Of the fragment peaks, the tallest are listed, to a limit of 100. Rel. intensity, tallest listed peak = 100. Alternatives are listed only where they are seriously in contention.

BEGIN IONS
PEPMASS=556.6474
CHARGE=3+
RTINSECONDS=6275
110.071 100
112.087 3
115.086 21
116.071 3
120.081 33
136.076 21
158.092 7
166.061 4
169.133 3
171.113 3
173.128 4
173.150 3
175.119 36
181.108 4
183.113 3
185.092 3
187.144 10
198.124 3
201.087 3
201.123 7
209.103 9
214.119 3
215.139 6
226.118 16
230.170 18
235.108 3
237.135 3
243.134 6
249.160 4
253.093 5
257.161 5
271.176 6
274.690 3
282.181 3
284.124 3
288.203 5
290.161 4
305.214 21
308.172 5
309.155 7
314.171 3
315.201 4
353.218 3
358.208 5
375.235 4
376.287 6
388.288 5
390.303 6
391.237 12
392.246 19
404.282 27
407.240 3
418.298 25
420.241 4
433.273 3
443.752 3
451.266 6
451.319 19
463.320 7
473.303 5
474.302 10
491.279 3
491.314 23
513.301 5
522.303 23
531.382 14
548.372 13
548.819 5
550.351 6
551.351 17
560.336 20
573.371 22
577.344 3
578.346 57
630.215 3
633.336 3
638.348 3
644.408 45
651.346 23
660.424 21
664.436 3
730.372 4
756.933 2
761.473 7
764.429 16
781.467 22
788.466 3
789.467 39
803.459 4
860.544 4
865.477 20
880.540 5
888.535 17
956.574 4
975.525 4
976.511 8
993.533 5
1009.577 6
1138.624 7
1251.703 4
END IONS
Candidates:
* [+304.2071]-SVSPQTLEAYIR | 0.99
Chemical formula: C68[13C]7H123N17[15N]2O23 | Monoisotopic mass: 1666.9215 Da | Explained intensity: 32% | Backbone bonds with an ion: 11 of 11 | Precursor neutral mass: 1666.920 Da
Assignments: 175.119 is y1 | 288.203 is y2 | 451.266 is y3 | 522.303 is y4 | 651.346 is y5 | 764.429 is y6 | 865.477 is y7 | 993.533 is y8 | 392.246 is b1 | 491.314 is b2 | 578.346 is b3 | 803.459 is b5 | 158.092 is y1-NH3 | 271.176 is y2-NH3 | 633.336 is y5-H2O | 975.525 is y8-H2O | 976.511 is y8-NH3 | 473.303 is b2-H2O | 560.336 is b3-H2O | 463.320 is a2 | 550.351 is a3 | 314.171 is int LEA | 112.087 is Imm-R-NH3 | 136.076 is Imm-Y | 305.214 is tag ion
Apparently also in the isolation window: [+304.2071]-LIEEVHAVVTVR (3+), giving 375.235 is y3 | 474.302 is y4 | 531.382 is b2 | 573.371 is y5 | 644.408 is y6 | 660.424 is b3 | 781.467 is y7 | 789.467 is b4 | 880.540 is y8 | 888.535 is b5 | 1009.577 is y9 | 1138.624 is y10 | 1251.703 is y11

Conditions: Organism of origin: Homo sapiens. Proteolysis was carried out with trypsin. Acquired on Orbitrap Exploris 480 with HCD.